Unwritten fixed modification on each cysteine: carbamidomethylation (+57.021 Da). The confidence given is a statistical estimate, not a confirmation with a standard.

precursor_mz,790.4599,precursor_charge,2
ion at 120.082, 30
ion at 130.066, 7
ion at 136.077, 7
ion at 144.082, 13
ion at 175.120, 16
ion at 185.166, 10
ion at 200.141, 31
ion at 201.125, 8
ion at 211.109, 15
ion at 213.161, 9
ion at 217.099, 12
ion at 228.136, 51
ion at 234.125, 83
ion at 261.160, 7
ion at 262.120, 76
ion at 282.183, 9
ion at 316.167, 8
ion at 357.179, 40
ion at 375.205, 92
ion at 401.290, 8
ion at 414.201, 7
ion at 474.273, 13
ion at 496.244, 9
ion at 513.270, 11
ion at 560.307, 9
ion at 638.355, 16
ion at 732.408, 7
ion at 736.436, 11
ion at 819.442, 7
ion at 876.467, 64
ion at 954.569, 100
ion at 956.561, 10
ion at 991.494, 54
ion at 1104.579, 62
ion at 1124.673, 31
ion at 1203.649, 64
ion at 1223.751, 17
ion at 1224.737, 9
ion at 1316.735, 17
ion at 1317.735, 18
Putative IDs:
1) NLEVGIPALLQDGIK | fairly high
PTMs: none
Theoretical neutral mass: 1578.8981 Da
Error: +4.5 ppm
Matched intensity: 32%
Cleavages seen: 6 of 14
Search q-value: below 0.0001
Precursor neutral mass: 1578.905 Da
Order taken from the database: N1-L2, P7-L10, Q11-K15
Assigned peaks: 560.307 [y5+], 954.569 [y9+], 1124.673 [y11+ +GI], 1223.751 [y12+ +V], 228.136 [b2+ +NL], 357.179 [b3+ +E], 513.270 [b5+ +VG], 211.109 [b2-NH3+], 496.244 [b5-NH3+], 200.141 [a2+], 282.183 [int(IPA)], 414.201 [int(LQDG)], 638.355 [int(PALLQD)]

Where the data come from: Derived from Arabidopsis thaliana. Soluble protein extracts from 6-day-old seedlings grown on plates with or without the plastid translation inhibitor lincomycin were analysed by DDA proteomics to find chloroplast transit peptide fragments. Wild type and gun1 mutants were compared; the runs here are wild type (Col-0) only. Sample details: strain: Col-0; genotype: wild type; material: seedlings (cotyledons); treatment: lincomycin; time: 6 days after sowing; extract: soluble protein fraction. Proteins were digested with trypsin. The mass spectrometer used for acquisition was Q Exactive.